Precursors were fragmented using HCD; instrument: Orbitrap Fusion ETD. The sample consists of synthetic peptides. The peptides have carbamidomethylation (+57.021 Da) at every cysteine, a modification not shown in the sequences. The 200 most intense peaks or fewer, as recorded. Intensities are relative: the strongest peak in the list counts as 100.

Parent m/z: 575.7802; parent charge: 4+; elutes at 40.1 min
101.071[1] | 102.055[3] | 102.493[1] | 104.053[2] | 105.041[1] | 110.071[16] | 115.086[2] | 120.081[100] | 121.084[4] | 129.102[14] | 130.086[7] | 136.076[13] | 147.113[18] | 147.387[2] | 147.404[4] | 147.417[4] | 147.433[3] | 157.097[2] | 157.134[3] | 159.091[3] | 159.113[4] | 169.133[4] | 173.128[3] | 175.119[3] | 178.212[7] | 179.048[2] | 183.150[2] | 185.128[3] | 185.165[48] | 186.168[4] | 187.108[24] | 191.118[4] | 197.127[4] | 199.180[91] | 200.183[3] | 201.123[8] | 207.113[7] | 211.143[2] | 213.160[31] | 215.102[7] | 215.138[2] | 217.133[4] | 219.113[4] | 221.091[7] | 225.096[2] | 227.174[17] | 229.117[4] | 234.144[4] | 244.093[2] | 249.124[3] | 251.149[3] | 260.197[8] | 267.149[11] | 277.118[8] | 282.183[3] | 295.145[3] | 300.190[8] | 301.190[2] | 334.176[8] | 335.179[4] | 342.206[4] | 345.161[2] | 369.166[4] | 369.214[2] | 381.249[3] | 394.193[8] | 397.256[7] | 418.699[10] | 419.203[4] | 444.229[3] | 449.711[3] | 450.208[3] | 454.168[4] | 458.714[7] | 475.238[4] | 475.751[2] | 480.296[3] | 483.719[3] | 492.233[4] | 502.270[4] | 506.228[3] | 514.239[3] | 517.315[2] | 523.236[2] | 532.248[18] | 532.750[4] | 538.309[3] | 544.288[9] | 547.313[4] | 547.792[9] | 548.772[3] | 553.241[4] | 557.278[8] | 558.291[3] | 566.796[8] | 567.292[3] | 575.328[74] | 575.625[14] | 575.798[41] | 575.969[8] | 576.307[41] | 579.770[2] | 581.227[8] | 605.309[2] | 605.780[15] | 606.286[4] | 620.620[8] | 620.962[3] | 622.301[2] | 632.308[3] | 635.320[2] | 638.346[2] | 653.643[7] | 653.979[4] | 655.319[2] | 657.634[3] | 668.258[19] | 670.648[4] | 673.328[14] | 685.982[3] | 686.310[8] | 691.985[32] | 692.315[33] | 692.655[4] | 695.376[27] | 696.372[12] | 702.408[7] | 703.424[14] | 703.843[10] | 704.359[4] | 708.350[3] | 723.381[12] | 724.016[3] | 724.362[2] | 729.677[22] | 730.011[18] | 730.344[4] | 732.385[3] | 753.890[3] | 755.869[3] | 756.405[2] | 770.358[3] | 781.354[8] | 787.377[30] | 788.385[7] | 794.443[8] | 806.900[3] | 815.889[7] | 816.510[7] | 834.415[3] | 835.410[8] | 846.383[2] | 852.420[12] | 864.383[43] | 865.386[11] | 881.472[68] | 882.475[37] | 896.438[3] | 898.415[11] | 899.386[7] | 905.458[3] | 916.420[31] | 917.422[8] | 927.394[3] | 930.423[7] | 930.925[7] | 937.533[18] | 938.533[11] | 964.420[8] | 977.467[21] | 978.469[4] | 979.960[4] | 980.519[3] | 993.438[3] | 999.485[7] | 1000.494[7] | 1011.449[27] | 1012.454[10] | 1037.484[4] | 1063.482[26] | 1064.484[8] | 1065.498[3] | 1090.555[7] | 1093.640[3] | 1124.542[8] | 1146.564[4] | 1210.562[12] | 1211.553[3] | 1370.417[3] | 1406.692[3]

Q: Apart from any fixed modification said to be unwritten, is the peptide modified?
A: Yes. To be listed: oxidation on M16.

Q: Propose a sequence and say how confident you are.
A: {"IIDVNDHSPVFFENEM[Oxidation]HLK": 0.99}

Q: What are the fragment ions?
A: 102.06 -> imm. E, 104.05 -> imm. M, 110.07 -> imm. H, 120.08 -> imm. F, 121.08 -> imm. F 13C, 129.10 -> y1-H2O, 130.09 -> y1-NH3, 147.11 -> y1, 169.13 -> PV-CO internal, 187.11 -> DV-CO internal, 197.13 -> PV internal, 199.18 -> a2, 200.18 -> a2 13C, 201.12 -> ID-CO internal, 215.10 -> DV internal, 225.10 -> HS internal, 227.17 -> b2, 229.12 -> ID internal, 244.09 -> EN internal, 249.12 -> FE-CO internal, 251.15 -> HL internal, 260.20 -> y2, 267.15 -> FF-CO internal, 277.12 -> FE internal, 295.15 -> FF internal, 342.21 -> b3, 394.19 -> y6++, 397.26 -> y3, 449.71 -> y7-H2O++, 450.21 -> y7-H2O++ 13C, 454.17 -> NDHS internal, 458.71 -> y7++, 480.30 -> y4-CH4SO, 523.24 -> y8-H2O++, 532.25 -> y8++, 532.75 -> y8++ 13C, 544.29 -> y4, 605.78 -> y9++, 606.29 -> y9++ 13C, 620.62 -> y15+++, 620.96 -> y15+++ 13C, 653.64 -> y16+++, 653.98 -> y16+++ 13C, 655.32 -> y10++, 673.33 -> y5, 691.99 -> y17+++, 692.32 -> y17+++ 13C, 692.66 -> y17+++ 13C2, 703.84 -> y11++, 723.38 -> y6-CH4SO, 729.68 -> y18+++, 730.01 -> y18+++ 13C, 730.34 -> y18+++ 13C2, 770.36 -> y6-NH3, 787.38 -> y6, 788.39 -> y6 13C, 815.89 -> y13++, 852.42 -> y7-CH4SO, 898.42 -> y7-H2O, 899.39 -> y7-NH3, 916.42 -> y7, 917.42 -> y7 13C, 930.42 -> y15++, 930.93 -> y15++ 13C, 979.96 -> y16++, 999.49 -> y8-CH4SO, 1000.49 -> y8-CH4SO 13C, 1037.48 -> y17++, 1063.48 -> y8, 1064.48 -> y8 13C, 1065.50 -> y8 13C2, 1090.56 -> b10, 1146.56 -> y9-CH4SO, 1210.56 -> y9, 1211.55 -> y9 13C, 1406.69 -> y11

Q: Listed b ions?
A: b2, b3 and b10.

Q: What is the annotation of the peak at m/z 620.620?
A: The signal at m/z 620.620 is annotated y15+++: the last 15 residues (NDHSPVFFENEMHLK), charge 3+.

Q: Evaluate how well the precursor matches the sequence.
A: The computed m/z is 575.7809; the error is therefore -1.1 ppm.